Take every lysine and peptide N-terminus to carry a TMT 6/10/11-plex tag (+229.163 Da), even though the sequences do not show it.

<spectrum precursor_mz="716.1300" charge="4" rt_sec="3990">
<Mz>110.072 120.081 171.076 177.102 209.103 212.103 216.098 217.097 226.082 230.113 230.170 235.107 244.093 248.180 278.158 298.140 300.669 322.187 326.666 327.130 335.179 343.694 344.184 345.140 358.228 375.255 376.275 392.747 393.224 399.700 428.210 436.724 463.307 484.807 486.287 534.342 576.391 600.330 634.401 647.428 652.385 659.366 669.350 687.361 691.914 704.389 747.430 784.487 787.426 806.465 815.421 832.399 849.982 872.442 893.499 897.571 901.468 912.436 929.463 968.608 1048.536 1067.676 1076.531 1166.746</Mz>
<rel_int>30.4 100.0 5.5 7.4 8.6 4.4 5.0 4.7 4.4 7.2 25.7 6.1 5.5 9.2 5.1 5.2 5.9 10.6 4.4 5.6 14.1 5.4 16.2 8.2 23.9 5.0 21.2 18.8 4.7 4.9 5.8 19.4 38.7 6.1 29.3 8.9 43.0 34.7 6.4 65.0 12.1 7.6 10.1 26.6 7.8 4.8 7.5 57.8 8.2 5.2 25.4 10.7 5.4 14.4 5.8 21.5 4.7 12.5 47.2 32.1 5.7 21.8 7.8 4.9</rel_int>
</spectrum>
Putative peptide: QQNSQGGFSSTQDTVVALHALSK
Certainty: 0.99
Monoisotopic mass: 2860.5085 Da | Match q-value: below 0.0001 | Protein match: Alpha-2-macroglobulin (A2M, F6RI47) | Measured neutral mass: 2860.491 Da
Labelled peaks: y1 (376.28), y2 (463.31), y3 (576.39), y4 (647.43), y5 (784.49), y5^2 (392.75), y6 (897.57), y7 (968.61), y7^2 (484.81), y8 (1067.68), y8^2 (534.34), y9 (1166.75), y10^2 (634.40), y11^2 (691.91), y13^2 (806.47), y14^2 (849.98), y15^2 (893.50), b1 (358.23), b2 (486.29), b3 (600.33), b4 (687.36), b5 (815.42), b6 (872.44), b7 (929.46), b8 (1076.53), y12-NH3^2 (747.43), b4-H2O (669.35), b7-NH3 (912.44), a4 (659.37), a5 (787.43), a7 (901.47), a8 (1048.54), int. HA (209.10), int. TQ-H2O (212.10), int. SQ (216.10), int. FS-H2O (217.10), int. TQ (230.11), int. FS (235.11), int. QD (244.09), int. ALH (322.19), int. TQD-H2O (327.13), int. TQD (345.14), int. ALHA (393.22), imm H (110.07), imm F (120.08), intact tag (230.17)

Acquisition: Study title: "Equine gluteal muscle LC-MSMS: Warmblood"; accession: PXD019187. Sample origin: Equus caballus. Sample conditions: strain: Warmblood; material: gluteus medius muscle; mixed groups: myofibrillar myopathy and control horses in one TMT10 set; extract: RIPA buffer protein extract, tryptic peptides. The proteins were cleaved with trypsin. Which instrument? Q Exactive HF.